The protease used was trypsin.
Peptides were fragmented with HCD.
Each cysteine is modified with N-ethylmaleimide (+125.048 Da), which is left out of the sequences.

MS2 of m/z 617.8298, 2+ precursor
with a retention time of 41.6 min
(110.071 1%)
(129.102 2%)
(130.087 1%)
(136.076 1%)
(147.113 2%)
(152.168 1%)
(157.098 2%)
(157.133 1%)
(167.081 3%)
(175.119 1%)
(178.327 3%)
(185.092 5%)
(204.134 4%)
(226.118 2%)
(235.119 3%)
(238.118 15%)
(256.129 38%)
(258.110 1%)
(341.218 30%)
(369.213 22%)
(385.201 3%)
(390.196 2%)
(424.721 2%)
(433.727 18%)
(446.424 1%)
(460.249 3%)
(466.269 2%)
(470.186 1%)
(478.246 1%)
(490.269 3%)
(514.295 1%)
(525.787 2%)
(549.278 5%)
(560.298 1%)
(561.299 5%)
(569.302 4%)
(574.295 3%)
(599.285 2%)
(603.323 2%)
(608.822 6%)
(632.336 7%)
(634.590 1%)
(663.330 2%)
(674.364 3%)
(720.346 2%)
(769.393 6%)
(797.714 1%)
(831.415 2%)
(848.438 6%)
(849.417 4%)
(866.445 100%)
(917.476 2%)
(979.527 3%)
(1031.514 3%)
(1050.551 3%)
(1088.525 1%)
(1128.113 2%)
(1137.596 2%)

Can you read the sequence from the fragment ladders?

With a charge of 2+, the precursor at m/z 617.8298 amounts to 1233.645 Da as a neutral molecule.

y ions, from the C-terminus, starting at water plus a proton (19.018):
y1 147.113: +128.095 = K
y2 204.134: +57.021 = G
y(n) 460.249: +256.115 = possibly Q + Q
y(n) 561.299: +101.050 = T
y(n) 632.336: +71.037 = A
y(n) 769.393: +137.057 = H
y(n) 866.445: +97.052 = P
y(n) 979.527: +113.082 = L/I
y(n) 1137.596: +158.069 = a gap that could be A + S, or G + T
Delta mass, final y ion to intact peptide (MH+): 97.06 = P

b ladder from the N-terminus, baseline proton = 1.007:
b2 185.092: +184.085 = a gap that could be P + S
b3 256.129: +71.037 = A
b4 369.213: +113.084 = L/I
b5 466.269: +97.056 = P
b6 603.323: +137.054 = H
b7 674.364: +71.041 = A
b(n) 917.476: +243.112 = a gap that could be D + K, or G + W
Whole peptide (MH+, less water) minus the last b ion: 299.17 = a gap that could be L/I + W

The complement of y 1137.596 lies 87.03 from b 185.092: S
The complement of y 460.249 lies 142.07 from b 917.476: possibly A + A
The complement of y 204.134 lies 114.05 from b 917.476: N

What the steps support is PSALPHAT[gap 142.07]NGK; they leave the rest open. L is written for L/I.

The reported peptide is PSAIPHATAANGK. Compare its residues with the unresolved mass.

142.07 = AA (calculated 142.074)
Calculated mass 1233.647 Da; observed 1233.645 Da.

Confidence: high, 99%
Matched peaks:
110.071	imm H
129.102	y1-H2O
130.087	y1-NH3
147.113	y1
157.098	a2
167.081	b2-H2O
185.092	b2
204.134	y2
235.119	PH internal
238.118	b3-H2O
256.129	b3
341.218	a4
369.213	b4
385.201	y8²⁺
424.721	y9-H2O²⁺
433.727	y9²⁺
460.249	y5
466.269	b5
490.269	y10²⁺
525.787	y11²⁺
549.278	PHATAA internal
560.298	y12-H2O²⁺
561.299	y6
569.302	y12²⁺
603.323	b6
608.822	precursor-H2O²⁺
632.336	y7
674.364	b7
769.393	y8
848.438	y9-H2O
849.417	y9-NH3
866.445	y9
917.476	b10
979.527	y10
1137.596	y12